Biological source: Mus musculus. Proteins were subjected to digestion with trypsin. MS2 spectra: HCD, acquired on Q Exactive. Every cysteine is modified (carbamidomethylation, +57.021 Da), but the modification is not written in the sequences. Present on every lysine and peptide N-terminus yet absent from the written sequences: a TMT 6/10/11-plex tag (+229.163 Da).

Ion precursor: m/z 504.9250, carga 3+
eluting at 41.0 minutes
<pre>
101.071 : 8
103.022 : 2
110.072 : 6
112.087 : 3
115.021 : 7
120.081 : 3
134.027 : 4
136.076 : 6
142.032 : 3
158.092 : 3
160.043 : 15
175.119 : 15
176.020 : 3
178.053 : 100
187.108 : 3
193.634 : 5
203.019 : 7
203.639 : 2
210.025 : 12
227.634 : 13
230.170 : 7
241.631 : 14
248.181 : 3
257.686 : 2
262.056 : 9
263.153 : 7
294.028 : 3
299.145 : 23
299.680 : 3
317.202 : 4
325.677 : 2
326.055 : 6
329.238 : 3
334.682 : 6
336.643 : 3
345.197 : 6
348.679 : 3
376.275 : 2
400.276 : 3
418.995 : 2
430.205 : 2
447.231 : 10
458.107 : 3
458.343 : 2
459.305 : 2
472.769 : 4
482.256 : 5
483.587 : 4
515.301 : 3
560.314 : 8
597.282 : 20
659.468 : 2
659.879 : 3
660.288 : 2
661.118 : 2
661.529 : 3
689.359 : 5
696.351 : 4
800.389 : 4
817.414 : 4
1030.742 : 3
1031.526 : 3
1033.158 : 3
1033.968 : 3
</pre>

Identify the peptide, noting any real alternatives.
DHDVQELGSQR
Confidence: near certain

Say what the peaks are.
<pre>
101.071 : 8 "immonium Q"
103.022 : 2 "none"
110.072 : 6 "immonium H"
112.087 : 3 "immonium R-NH3"
115.021 : 7 "none"
120.081 : 3 "none"
134.027 : 4 "none"
136.076 : 6 "none"
142.032 : 3 "none"
158.092 : 3 "y1-NH3"
160.043 : 15 "none"
175.119 : 15 "y1"
176.020 : 3 "none"
178.053 : 100 "none"
187.108 : 3 "none"
193.634 : 5 "none"
203.019 : 7 "none"
203.639 : 2 "none"
210.025 : 12 "none"
227.634 : 13 "none"
230.170 : 7 "whole tag"
241.631 : 14 "b2^2+"
248.181 : 3 "none"
257.686 : 2 "none"
262.056 : 9 "none"
263.153 : 7 "none"
294.028 : 3 "none"
299.145 : 23 "b3^2+"
299.680 : 3 "none"
317.202 : 4 "a1"
325.677 : 2 "none"
326.055 : 6 "none"
329.238 : 3 "none"
334.682 : 6 "none"
336.643 : 3 "none"
345.197 : 6 "b1"
348.679 : 3 "b4^2+"
376.275 : 2 "none"
400.276 : 3 "none"
418.995 : 2 "none"
430.205 : 2 "y4-NH3"
447.231 : 10 "y4"
458.107 : 3 "none"
458.343 : 2 "none"
459.305 : 2 "none"
472.769 : 4 "none"
482.256 : 5 "b2"
483.587 : 4 "none"
515.301 : 3 "none"
560.314 : 8 "y5"
597.282 : 20 "b3"
659.468 : 2 "none"
659.879 : 3 "none"
660.288 : 2 "none"
661.118 : 2 "none"
661.529 : 3 "none"
689.359 : 5 "y6"
696.351 : 4 "b4"
800.389 : 4 "y7-NH3"
817.414 : 4 "y7"
1030.742 : 3 "none"
1031.526 : 3 "none"
1033.158 : 3 "none"
1033.968 : 3 "none"
</pre>

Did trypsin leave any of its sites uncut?
There are none.

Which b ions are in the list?
b1, b2, b3 and b4.

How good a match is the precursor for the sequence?
m/z calculated: 504.9250. Resulting error: 0.0 ppm.